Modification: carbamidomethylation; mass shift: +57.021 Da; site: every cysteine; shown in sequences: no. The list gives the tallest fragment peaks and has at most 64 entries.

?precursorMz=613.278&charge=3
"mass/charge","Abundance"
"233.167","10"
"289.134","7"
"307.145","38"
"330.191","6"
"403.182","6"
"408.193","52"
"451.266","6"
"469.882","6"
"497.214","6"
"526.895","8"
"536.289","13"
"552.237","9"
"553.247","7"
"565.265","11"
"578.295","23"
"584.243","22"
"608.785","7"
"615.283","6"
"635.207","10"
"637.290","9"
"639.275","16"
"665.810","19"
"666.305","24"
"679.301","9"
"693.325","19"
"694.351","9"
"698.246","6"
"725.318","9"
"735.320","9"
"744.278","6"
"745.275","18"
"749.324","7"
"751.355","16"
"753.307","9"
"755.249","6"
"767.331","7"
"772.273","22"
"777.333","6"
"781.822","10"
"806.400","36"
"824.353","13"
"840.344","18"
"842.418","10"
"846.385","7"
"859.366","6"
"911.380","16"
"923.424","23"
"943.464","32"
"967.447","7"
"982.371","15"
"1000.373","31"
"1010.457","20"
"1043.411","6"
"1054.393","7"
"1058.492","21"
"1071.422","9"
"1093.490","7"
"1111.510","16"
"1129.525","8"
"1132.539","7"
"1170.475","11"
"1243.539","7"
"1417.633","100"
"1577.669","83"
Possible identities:
1. FLCSGGSADHIDAVTCK [99%]
Theoretical neutral mass: 1836.8135 Da
Cleavages seen: 13 of 16
Measured neutral mass: 1836.812 Da
Order not shown by the fragments: F1-L2, A13-V14, C16-K17
Assigned peaks:
m/z 233.167: a2+
m/z 289.134: y2-H2O+
m/z 307.145: y2+
m/z 403.182: b3-H2O+
m/z 408.193: y3+
m/z 565.265: y10++
m/z 578.295: y5+
m/z 608.785: y11++
m/z 637.290: y12++
m/z 665.810: y13++
m/z 693.325: y6+
m/z 806.400: y7+
m/z 943.464: y8+
m/z 1058.492: y9+
m/z 1111.510: y10-H2O+
m/z 1129.525: y10+
m/z 1417.633: y14+
m/z 1577.669: y15+

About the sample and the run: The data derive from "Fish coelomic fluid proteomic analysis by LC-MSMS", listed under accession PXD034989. Proteolysis was carried out with trypsin. Instrument: timsTOF Pro.